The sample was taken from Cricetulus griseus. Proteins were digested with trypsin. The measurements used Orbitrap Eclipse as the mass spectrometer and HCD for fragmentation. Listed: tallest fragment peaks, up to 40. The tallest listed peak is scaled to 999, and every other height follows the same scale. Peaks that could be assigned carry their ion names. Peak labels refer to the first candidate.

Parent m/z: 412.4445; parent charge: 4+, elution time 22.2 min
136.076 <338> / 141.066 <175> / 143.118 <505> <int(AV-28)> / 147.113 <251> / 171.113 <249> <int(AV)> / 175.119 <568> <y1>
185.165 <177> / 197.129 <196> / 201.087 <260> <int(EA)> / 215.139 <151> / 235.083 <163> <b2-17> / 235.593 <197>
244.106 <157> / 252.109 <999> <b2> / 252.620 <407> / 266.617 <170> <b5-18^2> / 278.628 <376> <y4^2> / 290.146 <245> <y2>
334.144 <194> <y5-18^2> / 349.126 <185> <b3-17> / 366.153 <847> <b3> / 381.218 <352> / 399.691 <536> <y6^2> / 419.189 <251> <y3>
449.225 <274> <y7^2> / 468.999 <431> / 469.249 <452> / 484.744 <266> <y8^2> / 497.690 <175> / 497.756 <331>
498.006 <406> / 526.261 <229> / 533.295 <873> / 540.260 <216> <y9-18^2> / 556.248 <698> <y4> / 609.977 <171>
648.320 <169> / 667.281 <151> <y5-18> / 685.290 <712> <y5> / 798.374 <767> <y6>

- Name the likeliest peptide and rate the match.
  NHNPSEAVLEHEDR [very strong, 99%]

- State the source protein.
  Telomere-associated protein RIF1 (Rif1, A0A9J7G6T6), residues 1330 to 1343; number of other genes with the same peptide: 3.

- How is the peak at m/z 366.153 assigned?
  The ion observed at m/z 366.153 is b3. It represents the first 3 residues (NHN), charge 1+.

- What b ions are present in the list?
  b2 and b3.